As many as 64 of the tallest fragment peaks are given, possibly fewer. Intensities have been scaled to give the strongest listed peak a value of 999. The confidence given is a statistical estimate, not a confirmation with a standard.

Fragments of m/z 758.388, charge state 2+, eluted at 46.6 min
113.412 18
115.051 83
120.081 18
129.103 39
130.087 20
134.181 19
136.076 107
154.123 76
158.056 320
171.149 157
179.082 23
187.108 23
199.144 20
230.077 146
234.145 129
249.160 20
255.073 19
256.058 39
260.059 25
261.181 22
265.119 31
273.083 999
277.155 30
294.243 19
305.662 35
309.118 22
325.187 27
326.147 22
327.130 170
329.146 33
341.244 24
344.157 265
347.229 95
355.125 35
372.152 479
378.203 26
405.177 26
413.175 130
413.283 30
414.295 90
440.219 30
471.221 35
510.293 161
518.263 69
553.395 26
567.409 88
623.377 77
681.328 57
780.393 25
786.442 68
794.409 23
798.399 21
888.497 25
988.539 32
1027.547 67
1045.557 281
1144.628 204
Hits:
  [+43.0058]-NDVVGTTYLYLSK (prob. 85%)
  other (prob. 15%)
Mods: carbamylation on the N-terminus | Bonds covered: 10 of 12 | Protein's organism: Mus musculus | Measured neutral mass: 1514.761 Da | Order not shown by the fragments: S12-K13
Fragment matches:
y2: 234.145
y3: 347.229
y4: 510.293
y5: 623.377
y6: 786.442
y8: 988.539
y9: 1045.557
y10: 1144.628
b1: 158.056
b2: 273.083
b3: 372.152
b4: 471.221
y1-H2O: 129.103
y1-NH3: 130.087
y9-H2O: 1027.547
b2-H2O: 255.073
b2-NH3: 256.058
b3-NH3: 355.125
a3: 344.157
VV-CO internal: 171.149
VV internal: 199.144
YL-CO internal: 249.160
TY internal: 265.119
YL internal: 277.155
TYL internal: 378.203
YLY internal: 440.219
immonium Y: 136.076

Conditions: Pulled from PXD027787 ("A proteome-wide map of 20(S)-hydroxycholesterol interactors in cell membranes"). Material from Mus musculus was analysed. Sample conditions: strain: NIH3T3; material: cell lysate; extract: biotinylated 20(S)-hydroxycholesterol probe pulldown. The enzyme used for digestion was trypsin. Fragmented by HCD.